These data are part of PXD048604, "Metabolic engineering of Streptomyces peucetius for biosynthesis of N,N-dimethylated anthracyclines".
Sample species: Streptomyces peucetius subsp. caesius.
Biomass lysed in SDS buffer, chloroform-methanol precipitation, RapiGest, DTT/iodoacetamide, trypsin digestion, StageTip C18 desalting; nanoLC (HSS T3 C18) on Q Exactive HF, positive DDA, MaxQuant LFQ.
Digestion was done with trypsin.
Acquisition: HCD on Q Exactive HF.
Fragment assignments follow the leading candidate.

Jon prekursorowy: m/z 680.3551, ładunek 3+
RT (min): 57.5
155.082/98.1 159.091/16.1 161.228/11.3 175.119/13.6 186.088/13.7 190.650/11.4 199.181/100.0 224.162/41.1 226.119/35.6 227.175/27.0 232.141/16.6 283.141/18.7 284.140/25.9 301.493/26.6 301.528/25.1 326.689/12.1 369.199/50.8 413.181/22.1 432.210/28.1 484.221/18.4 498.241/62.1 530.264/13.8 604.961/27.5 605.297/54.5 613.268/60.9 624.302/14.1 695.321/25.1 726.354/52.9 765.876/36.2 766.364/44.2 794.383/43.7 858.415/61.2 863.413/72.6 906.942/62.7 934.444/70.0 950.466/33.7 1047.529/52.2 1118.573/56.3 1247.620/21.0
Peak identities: 175.119 (y1), 232.141 (y2), 369.199 (y3), 498.241 (y4), 613.268 (y5), 726.354 (y6), 863.413 (y7), 432.210 (y7^2+), 934.444 (y8), 1047.529 (y9), 1118.573 (y10), 1247.620 (y11), 624.302 (y11^2+), 765.876 (y13^2+), 794.383 (y14^2+), 858.415 (y16^2+), 906.942 (y17^2+), 604.961 (y17^3+), 227.175 (b2), 199.181 (a2), 155.082 (int. PG), 186.088 (int. GAG), 226.119 (int. PGA), 283.141 (int. PGAG), 284.140 (int. PW), 413.181 (int. PWE), 484.221 (int. PWEA), 159.091 (immonium W), 605.297 (y17^3+ isotope)
Candidates:
  ILPGAGPWEALAHLDEHGR (99%)
Theoretical neutral mass: 2038.0385 Da | Explained intensity: 83% | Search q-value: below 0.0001 | Precursor neutral mass: 2038.043 Da | Residues the ladder does not order: G4-A5, P7-W8